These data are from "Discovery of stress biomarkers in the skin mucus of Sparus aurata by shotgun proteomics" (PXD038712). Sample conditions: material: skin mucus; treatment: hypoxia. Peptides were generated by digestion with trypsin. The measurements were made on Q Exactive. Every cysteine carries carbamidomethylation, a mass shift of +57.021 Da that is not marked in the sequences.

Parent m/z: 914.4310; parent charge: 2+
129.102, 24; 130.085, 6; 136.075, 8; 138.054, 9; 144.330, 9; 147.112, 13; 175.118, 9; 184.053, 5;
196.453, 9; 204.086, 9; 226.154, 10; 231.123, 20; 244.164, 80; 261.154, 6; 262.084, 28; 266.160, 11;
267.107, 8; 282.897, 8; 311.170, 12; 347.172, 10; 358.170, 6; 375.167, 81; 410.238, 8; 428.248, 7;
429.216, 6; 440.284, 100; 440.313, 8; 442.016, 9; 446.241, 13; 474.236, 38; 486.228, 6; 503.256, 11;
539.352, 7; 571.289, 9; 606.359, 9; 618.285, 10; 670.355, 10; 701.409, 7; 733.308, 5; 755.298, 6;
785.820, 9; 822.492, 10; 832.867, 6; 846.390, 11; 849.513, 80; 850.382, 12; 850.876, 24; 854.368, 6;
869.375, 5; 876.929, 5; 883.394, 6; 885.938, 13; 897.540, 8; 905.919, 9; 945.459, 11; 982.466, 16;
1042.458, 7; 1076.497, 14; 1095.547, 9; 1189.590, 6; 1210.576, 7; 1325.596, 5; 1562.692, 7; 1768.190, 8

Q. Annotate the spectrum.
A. 850.876 [y14 2+ isotope], 129.102 [y1-H2O], 982.466 [b8], 1076.497 [y9], 147.112 [y1], 850.382 [y14 2+], 945.459 [y8], 503.256 [y4], 846.390 [y7], 266.160 [b2], 618.285 [y5], 905.919 [parent-NH3 2+], 1095.547 [b9], 1562.692 [y13], 1210.576 [b10], 883.394 [b7], 486.228 [y4-NH3], 130.085 [y1-NH3], 261.154 [y2], 358.170 [y3-NH3], 1189.590 [y10], 832.867 [b14-NH3 2+], 733.308 [y6], 1325.596 [b11]

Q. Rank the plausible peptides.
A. KHEEDIMVLDDQNNK
Certainty: 0.99

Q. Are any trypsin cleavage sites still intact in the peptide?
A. The chain stayed uncut after K1, which makes 1.

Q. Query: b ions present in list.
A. b2, b7, b8, b9, b10 and b11.

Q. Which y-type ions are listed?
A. y1, y2, y4, y5, y6, y7, y8, y9, y10, y13 and y14.